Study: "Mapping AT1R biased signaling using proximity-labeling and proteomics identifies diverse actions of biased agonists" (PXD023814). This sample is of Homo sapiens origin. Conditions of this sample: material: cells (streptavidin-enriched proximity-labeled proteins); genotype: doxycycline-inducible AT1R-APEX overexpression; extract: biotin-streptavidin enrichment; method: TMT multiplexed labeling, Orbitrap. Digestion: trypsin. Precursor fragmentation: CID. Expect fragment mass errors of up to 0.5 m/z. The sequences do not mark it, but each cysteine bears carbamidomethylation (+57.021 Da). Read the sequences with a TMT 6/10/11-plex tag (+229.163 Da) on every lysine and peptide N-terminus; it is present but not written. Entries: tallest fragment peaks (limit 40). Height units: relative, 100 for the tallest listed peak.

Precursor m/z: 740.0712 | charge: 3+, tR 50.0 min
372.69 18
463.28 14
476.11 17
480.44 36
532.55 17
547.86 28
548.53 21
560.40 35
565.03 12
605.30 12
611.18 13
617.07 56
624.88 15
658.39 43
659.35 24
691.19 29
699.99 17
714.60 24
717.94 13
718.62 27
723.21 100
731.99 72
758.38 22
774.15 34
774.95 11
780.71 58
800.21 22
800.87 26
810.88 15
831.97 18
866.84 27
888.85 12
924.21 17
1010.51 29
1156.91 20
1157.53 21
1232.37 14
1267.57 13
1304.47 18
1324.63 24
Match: GLSGDDPDLGPAHVVTVIAR
Confidence: 0.70
Observed mass: 2217.192 Da
Fragment ions:
y6 658.39
y11++ 560.40
y12++ 617.07
y14++ 723.21
y17++ 866.84
b12 1324.63
y15++ or b14++ 780.71